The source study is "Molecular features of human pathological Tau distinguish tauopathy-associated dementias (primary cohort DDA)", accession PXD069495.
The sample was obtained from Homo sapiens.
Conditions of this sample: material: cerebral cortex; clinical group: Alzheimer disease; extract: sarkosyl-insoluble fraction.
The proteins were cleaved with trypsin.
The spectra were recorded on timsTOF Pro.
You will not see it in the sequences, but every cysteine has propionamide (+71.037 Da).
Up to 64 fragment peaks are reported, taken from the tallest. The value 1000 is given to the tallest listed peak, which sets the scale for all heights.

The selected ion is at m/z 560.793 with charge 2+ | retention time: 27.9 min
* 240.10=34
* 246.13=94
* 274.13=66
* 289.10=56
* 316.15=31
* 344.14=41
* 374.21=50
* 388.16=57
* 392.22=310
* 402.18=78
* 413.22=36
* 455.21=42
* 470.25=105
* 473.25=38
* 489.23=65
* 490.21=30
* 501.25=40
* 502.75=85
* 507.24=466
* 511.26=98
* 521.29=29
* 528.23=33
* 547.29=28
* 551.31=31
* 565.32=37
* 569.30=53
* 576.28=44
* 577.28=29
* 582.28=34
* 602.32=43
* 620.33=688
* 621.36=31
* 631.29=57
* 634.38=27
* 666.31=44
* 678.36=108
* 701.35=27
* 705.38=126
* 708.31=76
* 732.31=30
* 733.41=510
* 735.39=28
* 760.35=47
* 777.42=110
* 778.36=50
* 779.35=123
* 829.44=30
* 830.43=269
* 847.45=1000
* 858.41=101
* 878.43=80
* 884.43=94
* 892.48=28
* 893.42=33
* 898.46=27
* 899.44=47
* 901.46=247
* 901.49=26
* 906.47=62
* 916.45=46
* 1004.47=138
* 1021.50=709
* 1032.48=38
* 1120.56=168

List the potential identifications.
VCNLIDSGTK
Confidence: secure, 99%

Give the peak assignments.
  246.13 a2
  274.13 b2
  316.15 int(IDS)
  374.21 y4-H2O
  388.16 b3
  392.22 y4
  402.18 int(CNL)
  489.23 y5-H2O
  490.21 y5-NH3
  501.25 b4
  502.75 y9-NH3(2+)
  507.24 y5
  511.26 y9(2+)
  602.32 y6-H2O
  620.33 y6
  733.41 y7
  829.44 y8-H2O
  830.43 y8-NH3
  847.45 y8
  1004.47 y9-NH3
  1021.50 y9

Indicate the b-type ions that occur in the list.
b2, b3 and b4.

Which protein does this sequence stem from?
Methylmalonate-semialdehyde/malonate-semialdehyde dehydrogenase [acylating], mitochondrial (ALDH6A1, Q02252), residues 367 to 376.

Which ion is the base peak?
m/z 847.45 = y8; the last 8 residues (NLIDSGTK), charge 1+.